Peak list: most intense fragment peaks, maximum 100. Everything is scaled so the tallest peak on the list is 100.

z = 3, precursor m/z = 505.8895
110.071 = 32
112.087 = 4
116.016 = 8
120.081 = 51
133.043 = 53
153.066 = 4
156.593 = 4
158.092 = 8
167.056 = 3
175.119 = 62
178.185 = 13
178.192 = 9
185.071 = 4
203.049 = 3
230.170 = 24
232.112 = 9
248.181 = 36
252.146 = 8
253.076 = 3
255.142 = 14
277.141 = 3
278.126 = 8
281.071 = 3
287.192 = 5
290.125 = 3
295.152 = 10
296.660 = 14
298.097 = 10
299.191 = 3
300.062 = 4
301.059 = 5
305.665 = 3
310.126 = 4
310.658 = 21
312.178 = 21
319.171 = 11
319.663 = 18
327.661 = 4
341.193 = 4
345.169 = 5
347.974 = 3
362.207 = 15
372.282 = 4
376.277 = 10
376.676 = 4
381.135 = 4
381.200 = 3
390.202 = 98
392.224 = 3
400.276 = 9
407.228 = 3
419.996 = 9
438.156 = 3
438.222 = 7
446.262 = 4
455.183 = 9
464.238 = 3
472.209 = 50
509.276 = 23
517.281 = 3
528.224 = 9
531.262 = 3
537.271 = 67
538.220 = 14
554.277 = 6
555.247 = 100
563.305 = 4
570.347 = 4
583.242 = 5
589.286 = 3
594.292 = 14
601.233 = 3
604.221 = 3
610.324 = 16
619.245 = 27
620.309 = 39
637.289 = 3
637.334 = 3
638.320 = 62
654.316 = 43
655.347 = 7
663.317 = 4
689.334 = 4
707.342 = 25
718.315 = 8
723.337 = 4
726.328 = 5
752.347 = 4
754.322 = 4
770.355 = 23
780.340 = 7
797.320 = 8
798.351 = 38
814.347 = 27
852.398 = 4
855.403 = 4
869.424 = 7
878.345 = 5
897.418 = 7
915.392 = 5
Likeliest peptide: [+229.1629]-C[+57.0215]FTC[+57.0215]VM[+15.9949]C[+57.0215]HR
Probability correct: 99%
Modified residues: a TMT 6/10/11-plex tag on the N-terminus, carbamidomethylation on C1, carbamidomethylation on C4, oxidation on M6 and carbamidomethylation on C7
Theoretical neutral mass: 1514.6454 Da
Precursor mass error: +0.9 ppm
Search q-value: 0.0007
From protein: Lipoma-preferred partner (LPP, Q93052)
Location: 499-507
Neutral mass: 1514.647 Da
Assignments:
175.12,y(1)
312.18,y(2)
156.59,y(2)²⁺
472.21,y(3)
619.25,y(4)
310.13,y(4)²⁺
718.32,y(5)
878.35,y(6)
390.20,b(1)
537.27,b(2)
638.32,b(3)
798.35,b(4)
897.42,b(5)
158.09,y(1)-NH3
295.15,y(2)-NH3
455.18,y(3)-NH3
555.25,y(4)-CH4SO
601.23,y(4)-H2O
278.13,y(4)-CH4SO²⁺
654.32,y(5)-CH4SO
814.35,y(6)-CH4SO
915.39,y(7)-CH4SO
620.31,b(3)-H2O
780.34,b(4)-H2O
362.21,a(1)
509.28,a(2)
610.32,a(3)
770.36,a(4)
869.42,a(5)
298.10,int. C[+57.0215]H
110.07,H immonium
112.09,R-NH3 immonium
120.08,F immonium
133.04,C(cam) immonium
230.17,tag ion

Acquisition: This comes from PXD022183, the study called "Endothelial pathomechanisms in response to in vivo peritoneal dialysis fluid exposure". organism=Homo sapiens. Proteins were proteolysed with trypsin. MS2 spectra: HCD, acquired on Q Exactive.